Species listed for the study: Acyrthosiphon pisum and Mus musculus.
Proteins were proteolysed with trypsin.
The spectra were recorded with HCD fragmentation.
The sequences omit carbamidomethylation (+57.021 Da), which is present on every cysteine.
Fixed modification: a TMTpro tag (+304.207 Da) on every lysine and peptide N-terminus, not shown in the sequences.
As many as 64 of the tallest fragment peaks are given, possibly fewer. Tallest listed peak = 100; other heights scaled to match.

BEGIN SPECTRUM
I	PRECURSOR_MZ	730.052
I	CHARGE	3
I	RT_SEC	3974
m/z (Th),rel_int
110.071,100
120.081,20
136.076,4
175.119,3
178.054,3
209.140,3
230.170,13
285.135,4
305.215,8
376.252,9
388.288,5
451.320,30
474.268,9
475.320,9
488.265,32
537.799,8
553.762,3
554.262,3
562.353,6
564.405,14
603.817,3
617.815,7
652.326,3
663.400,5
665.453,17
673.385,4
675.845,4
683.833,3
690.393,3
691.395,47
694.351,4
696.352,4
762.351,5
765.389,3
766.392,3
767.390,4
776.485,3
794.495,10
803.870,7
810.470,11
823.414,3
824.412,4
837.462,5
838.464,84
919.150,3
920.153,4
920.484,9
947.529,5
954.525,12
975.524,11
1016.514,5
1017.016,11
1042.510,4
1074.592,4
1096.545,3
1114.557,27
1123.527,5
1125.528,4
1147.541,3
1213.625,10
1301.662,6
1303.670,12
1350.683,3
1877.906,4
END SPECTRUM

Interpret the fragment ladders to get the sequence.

The precursor is at m/z 730.052, its charge is 3+, and its neutral mass is 2187.134 Da.

Start at 19.018 (water plus a proton) and follow the y series from the C-terminus:
y1 451.320: +432.302 = K(+304.21)
y2 564.405: +113.085 = L/I
y3 665.453: +101.048 = T
y4 794.495: +129.042 = E
y5 954.525: +160.030 = C(+57.02)
y6 1114.557: +160.032 = C(+57.02)
y7 1213.625: +99.068 = V
y8 1350.683: +137.058 = H
From the last y ion to the intact peptide (MH+): 837.46 = a gap, not read here

Take a proton (1.007) as the start and read the b series from the N-terminus:
b1 376.252: +375.245 = A with the terminal +304.21
b2 475.320: +99.068 = V
b3 562.353: +87.033 = S
b4 691.395: +129.042 = E
b5 838.464: +147.069 = F
b6 975.524: +137.060 = H
b7 1074.592: +99.068 = V

The peptide that matches is AVSEFHVCCETLK, with a calculated mass of 2187.131 Da. These steps cannot tell L from I.

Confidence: confident
Ion assignments:
451.32,y(1)
564.41,y(2)
665.45,y(3)
794.50,y(4)
954.53,y(5)
1114.56,y(6)
1213.63,y(7)
1350.68,y(8)
675.85,y(8)^2
376.25,b(1)
475.32,b(2)
562.35,b(3)
691.40,b(4)
838.46,b(5)
975.52,b(6)
488.27,b(6)^2
1074.59,b(7)
537.80,b(7)^2
617.82,b(8)^2
762.35,b(10)^2
776.49,y(4)-18
1096.55,y(6)-18
673.39,b(4)-18
803.87,b(11)-18^2
663.40,a(4)
810.47,a(5)
947.53,a(6)
285.14,int. FH
110.07,immonium H
120.08,immonium F
305.22,whole tag